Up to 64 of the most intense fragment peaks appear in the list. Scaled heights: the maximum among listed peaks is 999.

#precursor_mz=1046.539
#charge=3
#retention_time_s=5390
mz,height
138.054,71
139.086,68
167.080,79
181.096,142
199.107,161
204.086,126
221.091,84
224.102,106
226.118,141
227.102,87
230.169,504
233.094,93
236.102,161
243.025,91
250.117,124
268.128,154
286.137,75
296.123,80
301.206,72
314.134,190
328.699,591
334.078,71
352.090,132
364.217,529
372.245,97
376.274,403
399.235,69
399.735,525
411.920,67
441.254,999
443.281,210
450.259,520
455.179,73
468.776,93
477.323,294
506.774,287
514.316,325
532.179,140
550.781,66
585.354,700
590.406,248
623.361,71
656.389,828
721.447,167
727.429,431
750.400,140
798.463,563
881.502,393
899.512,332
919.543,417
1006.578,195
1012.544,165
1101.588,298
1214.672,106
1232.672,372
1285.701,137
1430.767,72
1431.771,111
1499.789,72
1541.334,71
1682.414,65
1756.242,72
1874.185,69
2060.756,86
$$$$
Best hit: (+229.16)-AAAAAAAATMALAAPSS(+79.97)PTPESPTMLTK(+229.16)
Probability: 80%
Competing matches: (+229.16)-AAAAAAAATMALAAPSSPT(+79.97)PESPTMLTK(+229.16) 15%
The doubt is over which residue is modified.
Protein's organism: Homo sapiens
Measured neutral mass: 3136.595 Da
Ion assignments, assuming the first:
| m/z | ion |
|---|---|
| 656.389 | b6 |
| 585.354 | b5 |
| 798.463 | b8 |
| 230.169 | whole tag |
| 727.429 | b7 |
| 919.543 | y6 |
| 376.274 | y1 |
| 881.502 | b9-H2O |
| 1232.672 | y9 |
| 899.512 | b9 |
| 514.316 | b4 |
| 1101.588 | b11 |
| 477.323 | y2 |
| 590.406 | y3 |
| 443.281 | b3 |
| 1006.578 | y7 |
| 314.134 | PES internal |
| 721.447 | y4 |
| 1012.544 | b10-H2O |
| 199.107 | PT internal |
| 268.128 | SPT-H2O internal |
| 181.096 | PT-H2O internal |
| 750.400 | y12-H3PO4^2 |
| 1285.701 | b13 |
| 352.090 | PSS(+79.97) internal |
| 1431.771 | y11 iso1 |
| 1214.672 | b12 |
| 372.245 | b2 |
| 233.094 | TM internal |
| 227.102 | PE internal |
| 296.123 | PES-H2O internal |
| 286.137 | SPT internal |
| 1430.767 | y11 |
| 1499.789 | y12-H3PO4 |
| 301.206 | b1 |
| 334.078 | PSS(+79.97)-H2O internal |

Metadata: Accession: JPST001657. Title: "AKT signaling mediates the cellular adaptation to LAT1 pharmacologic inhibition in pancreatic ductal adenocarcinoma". The sample analysed here came from Homo sapiens. Cleavage enzyme: trypsin. These spectra were measured on Q Exactive.